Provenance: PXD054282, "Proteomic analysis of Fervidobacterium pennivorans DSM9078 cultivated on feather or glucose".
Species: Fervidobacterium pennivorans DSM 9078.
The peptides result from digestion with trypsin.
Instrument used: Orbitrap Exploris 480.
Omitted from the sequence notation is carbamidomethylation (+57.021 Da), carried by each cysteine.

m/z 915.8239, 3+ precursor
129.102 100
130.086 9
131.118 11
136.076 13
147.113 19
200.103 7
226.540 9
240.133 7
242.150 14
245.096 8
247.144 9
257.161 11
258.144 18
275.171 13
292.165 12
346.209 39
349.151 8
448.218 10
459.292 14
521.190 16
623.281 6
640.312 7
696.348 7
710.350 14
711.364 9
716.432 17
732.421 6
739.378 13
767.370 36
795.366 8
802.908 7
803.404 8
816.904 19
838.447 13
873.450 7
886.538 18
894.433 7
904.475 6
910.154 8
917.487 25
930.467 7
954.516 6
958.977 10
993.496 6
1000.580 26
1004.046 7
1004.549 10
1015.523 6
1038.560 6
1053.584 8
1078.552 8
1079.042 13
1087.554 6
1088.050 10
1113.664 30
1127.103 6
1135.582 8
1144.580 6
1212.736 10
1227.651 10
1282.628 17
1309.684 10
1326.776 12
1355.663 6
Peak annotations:
m/z 147.11: y(1)
m/z 275.17: y(2)
m/z 346.21: y(3)
m/z 459.29: y(4)
m/z 716.43: y(7)
m/z 886.54: y(9)
m/z 1000.58: y(10)
m/z 1113.66: y(11)
m/z 1212.74: y(12)
m/z 1326.78: y(13)
m/z 732.42: y(14)^2+
m/z 954.52: y(18)^2+
m/z 1004.05: y(19)^2+
m/z 1053.58: y(20)^2+
m/z 1127.10: y(21)^2+
m/z 1227.65: y(23)^2+
m/z 292.17: b(2)
m/z 640.31: b(5)
m/z 739.38: b(6)
m/z 838.45: b(7)
m/z 1038.56: b(9)
m/z 1282.63: b(11)
m/z 710.35: b(12)^2+
m/z 767.37: b(13)^2+
m/z 816.90: b(14)^2+
m/z 873.45: b(15)^2+
m/z 930.47: b(16)^2+
m/z 958.98: b(17)^2+
m/z 1015.52: b(18)^2+
m/z 1087.55: b(20)^2+
m/z 129.10: y(1)-H2O
m/z 130.09: y(1)-NH3
m/z 257.16: y(2)-H2O
m/z 258.14: y(2)-NH3
m/z 623.28: b(5)-NH3
m/z 1078.55: b(20)-H2O^2+
m/z 1079.04: b(20)-NH3^2+
m/z 1135.58: b(21)-NH3^2+
m/z 910.15: precursor-NH3^3+
m/z 200.10: internal AQ
m/z 247.14: internal FV
m/z 349.15: internal SNF
m/z 448.22: internal SNFV
m/z 136.08: immonium Y
m/z 1004.55: y(19)^2+ 13C
m/z 1088.05: b(20)^2+ 13C
Rank 1: KYSNFVVTVEDHNVLNGLGSLIAQK, 0.99
PTMs: none; Calculated monoisotopic mass: 2744.4497 Da; Error: +0.1 ppm; Explained intensity: 80%; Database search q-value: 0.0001; Protein: Transketolase (Ferpe_1960, H9UER5); Protein positions: 549-573; Species: Fervidobacterium pennivorans; Stretches of unproven order: K1-Y2, S3-N4, T8-V9, E10-D11, G19-S20